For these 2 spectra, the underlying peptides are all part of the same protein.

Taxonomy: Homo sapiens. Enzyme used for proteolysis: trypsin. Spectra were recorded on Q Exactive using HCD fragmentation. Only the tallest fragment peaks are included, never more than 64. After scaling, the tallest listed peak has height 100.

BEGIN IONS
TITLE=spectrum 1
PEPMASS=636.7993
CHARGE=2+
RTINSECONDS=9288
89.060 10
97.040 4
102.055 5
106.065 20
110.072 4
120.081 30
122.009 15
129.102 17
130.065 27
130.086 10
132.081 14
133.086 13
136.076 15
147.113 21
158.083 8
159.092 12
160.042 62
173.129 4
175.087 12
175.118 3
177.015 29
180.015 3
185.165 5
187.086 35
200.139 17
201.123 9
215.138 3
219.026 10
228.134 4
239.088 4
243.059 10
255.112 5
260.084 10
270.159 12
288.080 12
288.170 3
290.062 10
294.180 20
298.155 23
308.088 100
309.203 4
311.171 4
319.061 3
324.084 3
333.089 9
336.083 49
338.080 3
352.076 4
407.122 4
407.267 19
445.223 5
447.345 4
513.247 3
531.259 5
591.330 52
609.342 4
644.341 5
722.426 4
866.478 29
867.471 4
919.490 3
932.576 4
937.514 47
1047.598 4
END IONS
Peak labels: 120.081 is F immonium, 122.009 is a1, 129.102 is y1-18, 130.086 is y1-17, 147.113 is y1, 159.092 is W immonium, 173.129 is internal SL-28, 201.123 is internal SL, 294.180 is y2, 308.088 is a2, 336.083 is b2, 407.122 is b3, 407.267 is y3, 591.330 is y4-18, 609.342 is y4, 722.426 is y5, 866.478 is y7, 937.514 is y8
ID: C[Methylthio]WAGSLW[Oxidation]LFK
Probability: 90%

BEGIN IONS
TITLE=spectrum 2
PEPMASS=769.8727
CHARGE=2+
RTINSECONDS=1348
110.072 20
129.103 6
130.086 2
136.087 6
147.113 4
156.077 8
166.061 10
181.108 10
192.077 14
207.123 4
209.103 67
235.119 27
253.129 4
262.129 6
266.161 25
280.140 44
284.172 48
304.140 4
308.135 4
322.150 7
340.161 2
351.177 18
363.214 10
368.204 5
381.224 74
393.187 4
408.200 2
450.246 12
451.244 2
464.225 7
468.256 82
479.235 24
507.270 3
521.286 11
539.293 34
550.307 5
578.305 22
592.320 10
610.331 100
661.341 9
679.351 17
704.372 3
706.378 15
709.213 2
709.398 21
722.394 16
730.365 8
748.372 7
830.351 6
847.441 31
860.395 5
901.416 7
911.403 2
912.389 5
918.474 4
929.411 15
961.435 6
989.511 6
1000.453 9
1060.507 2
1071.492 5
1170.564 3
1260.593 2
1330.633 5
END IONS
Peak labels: 110.072 is H immonium, 129.103 is y1-18, 130.086 is y1-17, 147.113 is y1, 181.108 is a2, 207.123 is internal PH-28, 209.103 is b2, 235.119 is internal PH, 262.129 is b3-18, 266.161 is y2-18, 280.140 is b3, 284.172 is y2, 304.140 is internal SPH-18, 322.150 is internal SPH, 351.177 is b4, 363.214 is y3-18, 381.224 is y3, 393.187 is internal ASPH, 408.200 is internal HAAQ, 450.246 is y4-18, 451.244 is a5, 468.256 is y4, 479.235 is b5, 521.286 is y5-18, 539.293 is y5, 550.307 is a6, 578.305 is b6, 592.320 is y6-18, 610.331 is y6, 661.341 is b7-18, 679.351 is b7, 709.398 is y7, 830.351 is b8, 860.395 is y8, 901.416 is a9, 911.403 is b9-18, 912.389 is b9-17, 929.411 is b9, 961.435 is y9, 1000.453 is b10, 1060.507 is y10, 1071.492 is b11, 1170.564 is y11-18, 1330.633 is y13
ID: AHAAQVTC[Trioxidation]VAASPHK
Probability: 90%

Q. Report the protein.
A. Methylosome protein WDR77 (WDR77, Q9BQA1).

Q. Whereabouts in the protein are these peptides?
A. CWAGSLWLFK (53-62), AHAAQVTCVAASPHK (165-179).

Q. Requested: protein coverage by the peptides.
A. In residues: 25 of 342, or 7%.